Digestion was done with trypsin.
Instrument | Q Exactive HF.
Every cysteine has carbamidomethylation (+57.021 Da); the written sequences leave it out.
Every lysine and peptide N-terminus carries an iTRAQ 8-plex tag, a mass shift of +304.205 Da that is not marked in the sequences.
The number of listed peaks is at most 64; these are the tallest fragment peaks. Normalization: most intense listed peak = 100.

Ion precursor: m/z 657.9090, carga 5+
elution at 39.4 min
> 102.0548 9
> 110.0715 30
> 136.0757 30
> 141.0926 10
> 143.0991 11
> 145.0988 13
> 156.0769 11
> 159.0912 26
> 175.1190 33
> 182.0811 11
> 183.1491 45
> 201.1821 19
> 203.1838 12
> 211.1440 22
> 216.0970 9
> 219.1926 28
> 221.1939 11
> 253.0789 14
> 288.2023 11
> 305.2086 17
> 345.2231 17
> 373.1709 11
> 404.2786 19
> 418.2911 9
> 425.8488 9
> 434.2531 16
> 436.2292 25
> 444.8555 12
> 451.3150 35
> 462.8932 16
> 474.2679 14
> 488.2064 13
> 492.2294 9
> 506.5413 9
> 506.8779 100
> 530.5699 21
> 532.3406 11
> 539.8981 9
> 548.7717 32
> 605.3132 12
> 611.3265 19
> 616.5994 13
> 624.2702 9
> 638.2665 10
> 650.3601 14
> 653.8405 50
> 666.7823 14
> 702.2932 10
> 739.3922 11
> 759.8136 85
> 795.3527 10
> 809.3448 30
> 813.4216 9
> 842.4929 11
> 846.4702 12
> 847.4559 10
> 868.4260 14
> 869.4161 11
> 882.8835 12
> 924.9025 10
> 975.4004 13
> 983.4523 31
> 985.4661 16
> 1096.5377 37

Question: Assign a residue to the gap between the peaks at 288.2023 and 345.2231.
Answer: The difference is 57.0208, which corresponds to glycine (G), residue mass 57.0215.

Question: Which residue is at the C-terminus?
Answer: That is arginine (R).

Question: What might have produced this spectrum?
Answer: {"ECEHDYHGADVFTNPILDEQHEGIR": "99%"}

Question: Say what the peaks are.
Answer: 102.05 = immonium E | 110.07 = immonium H | 136.08 = immonium Y | 175.12 = y1 | 183.15 = int(PI-CO) | 211.14 = int(PI) | 216.10 = int(TN) | 288.20 = y2 | 345.22 = y3 | 425.85 = b7³⁺ | 434.25 = b1 | 436.23 = y11³⁺ | 444.86 = b8³⁺ | 474.27 = y4 | 488.21 = b5²⁺ | 492.23 = y8²⁺ | 506.88 = b10³⁺ | 539.90 = b11³⁺ | 548.77 = y9²⁺ | 605.31 = y10²⁺ | 611.33 = y5 | 638.27 = b7²⁺ | 653.84 = y11²⁺ | 666.78 = b8²⁺ | 702.29 = b9²⁺ | 739.39 = y6 | 759.81 = b10²⁺ | 809.34 = b11²⁺ | 868.43 = y7 | 882.88 = b12²⁺ | 975.40 = b5 | 983.45 = y8 | 1096.54 = y9

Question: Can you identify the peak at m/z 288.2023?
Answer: The identity of the m/z 288.2023 peak is y2: the last 2 residues (IR), charge 1+.

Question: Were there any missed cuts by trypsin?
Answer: Missed cleavages: none.

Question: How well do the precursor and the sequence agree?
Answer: That is an error of -0.4 ppm, since the calculated m/z is 657.9093.

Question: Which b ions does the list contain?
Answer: b1, b5, b7, b8, b9, b10, b11 and b12.